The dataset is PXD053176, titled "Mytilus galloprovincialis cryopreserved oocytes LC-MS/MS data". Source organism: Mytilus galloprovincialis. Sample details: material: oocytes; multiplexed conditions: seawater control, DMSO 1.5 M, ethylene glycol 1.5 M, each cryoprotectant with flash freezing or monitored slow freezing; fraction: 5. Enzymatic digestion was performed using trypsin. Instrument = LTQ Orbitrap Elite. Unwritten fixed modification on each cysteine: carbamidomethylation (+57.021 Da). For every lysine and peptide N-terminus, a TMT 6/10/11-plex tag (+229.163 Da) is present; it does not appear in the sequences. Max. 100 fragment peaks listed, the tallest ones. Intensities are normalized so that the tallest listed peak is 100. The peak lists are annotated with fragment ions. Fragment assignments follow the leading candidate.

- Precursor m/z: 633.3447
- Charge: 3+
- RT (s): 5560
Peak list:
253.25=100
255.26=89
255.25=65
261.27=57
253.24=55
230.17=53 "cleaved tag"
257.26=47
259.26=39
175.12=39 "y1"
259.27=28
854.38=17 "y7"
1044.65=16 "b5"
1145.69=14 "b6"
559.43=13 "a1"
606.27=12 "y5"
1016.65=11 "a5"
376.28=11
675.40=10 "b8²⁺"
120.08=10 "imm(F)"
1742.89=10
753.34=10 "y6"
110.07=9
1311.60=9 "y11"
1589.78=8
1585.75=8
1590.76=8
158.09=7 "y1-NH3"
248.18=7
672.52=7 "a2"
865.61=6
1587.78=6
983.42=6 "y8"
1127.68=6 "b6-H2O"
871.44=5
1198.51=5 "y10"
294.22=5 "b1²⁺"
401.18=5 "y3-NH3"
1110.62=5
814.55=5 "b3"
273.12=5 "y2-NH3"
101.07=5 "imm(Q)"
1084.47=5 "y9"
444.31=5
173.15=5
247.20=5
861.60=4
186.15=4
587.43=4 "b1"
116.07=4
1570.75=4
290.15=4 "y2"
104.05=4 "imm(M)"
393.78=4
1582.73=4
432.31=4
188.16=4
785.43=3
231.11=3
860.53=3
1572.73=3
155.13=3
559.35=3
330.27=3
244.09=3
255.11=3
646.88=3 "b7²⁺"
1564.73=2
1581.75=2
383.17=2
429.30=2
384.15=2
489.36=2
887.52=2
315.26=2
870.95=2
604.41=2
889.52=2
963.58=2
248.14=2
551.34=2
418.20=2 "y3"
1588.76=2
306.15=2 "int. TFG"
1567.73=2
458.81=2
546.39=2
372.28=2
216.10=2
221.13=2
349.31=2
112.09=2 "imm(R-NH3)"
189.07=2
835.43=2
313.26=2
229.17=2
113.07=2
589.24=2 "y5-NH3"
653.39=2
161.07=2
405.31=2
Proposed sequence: KLNTETFGMQDR - 99%
Elemental formula: C76[13C]8H138N20[15N]2O25S; Monoisotopic mass: 1897.0133 Da; Matched intensity: 30%; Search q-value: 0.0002; Observed mass: 1897.012 Da; Order not fixed by the main ion series: none